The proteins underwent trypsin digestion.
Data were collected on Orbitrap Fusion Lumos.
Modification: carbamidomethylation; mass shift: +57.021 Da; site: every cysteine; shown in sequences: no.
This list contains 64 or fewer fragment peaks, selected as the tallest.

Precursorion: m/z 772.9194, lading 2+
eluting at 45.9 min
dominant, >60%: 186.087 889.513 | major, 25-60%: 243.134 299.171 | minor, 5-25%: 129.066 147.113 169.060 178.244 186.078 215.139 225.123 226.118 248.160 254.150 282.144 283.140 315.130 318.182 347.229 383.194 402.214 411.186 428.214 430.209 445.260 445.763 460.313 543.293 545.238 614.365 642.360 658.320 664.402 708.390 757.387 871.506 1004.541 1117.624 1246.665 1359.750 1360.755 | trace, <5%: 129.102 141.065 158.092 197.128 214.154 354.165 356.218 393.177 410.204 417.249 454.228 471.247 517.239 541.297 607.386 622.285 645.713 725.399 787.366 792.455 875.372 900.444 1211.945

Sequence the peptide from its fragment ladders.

For precursor m/z 772.9194 and charge 2+: neutral mass 1543.824 Da.

y-ion ladder, read starting at the C-terminus, from H2O plus a proton (19.018):
y1 147.113: +128.095 = K
y2 248.160: +101.047 = T
y3 347.229: +99.069 = V
y4 460.313: +113.084 = L/I
y5 607.386: +147.073 = F
y6 664.402: +57.016 = G
y7 792.455: +128.053 = Q
y8 889.513: +97.058 = P
y9 1004.541: +115.028 = D
y10 1117.624: +113.083 = L/I
y11 1246.665: +129.041 = E
y12 1359.750: +113.085 = L/I
From the final y ion to the full peptide (MH+): 185.08 = a mass that would fit A + N, or G + Q

b ladder (N-terminus first), start = proton (1.007):
b2 186.087: +185.080 = a mass that would fit A + N, or G + Q
b3 299.171: +113.084 = L/I
b4 428.214: +129.043 = E
b5 541.297: +113.083 = L/I

Sequence with mass gaps: [gap 185.080]LELDPQGFLVTK. L is written for L/I.

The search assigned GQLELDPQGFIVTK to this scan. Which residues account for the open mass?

185.080: GQ, 185.080 by calculation
Its calculated mass is 1543.825 Da, and the precursor gives 1543.824.

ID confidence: 99%
Fragment ions:
186.087 → b2
889.513 → y8
243.134 → internal-LE
299.171 → b3
169.060 → b2-NH3
1004.541 → y9
1117.624 → y10
460.313 → y4
543.293 → internal-PQGFI
1246.665 → y11
248.160 → y2
664.402 → y6
430.209 → internal-PQGF
215.139 → internal-LE-CO
347.229 → y3
226.118 → internal-PQ
642.360 → internal-PQGFIV
283.140 → internal-PQG
428.214 → b4
1360.755 → y12 iso1
147.113 → y1
411.186 → b4-NH3
871.506 → y8-H2O
445.763 → y8++ iso1
445.260 → y8++
282.144 → b3-NH3
1359.750 → y12
318.182 → internal-GFI
225.123 → internal-LE-H2O
410.204 → b4-H2O
792.455 → y7
158.092 → a2
607.386 → y5
541.297 → b5
471.247 → internal-LELD
454.228 → internal-LDPQ
129.102 → y1-H2O
417.249 → internal-GFIV
356.218 → internal-LEL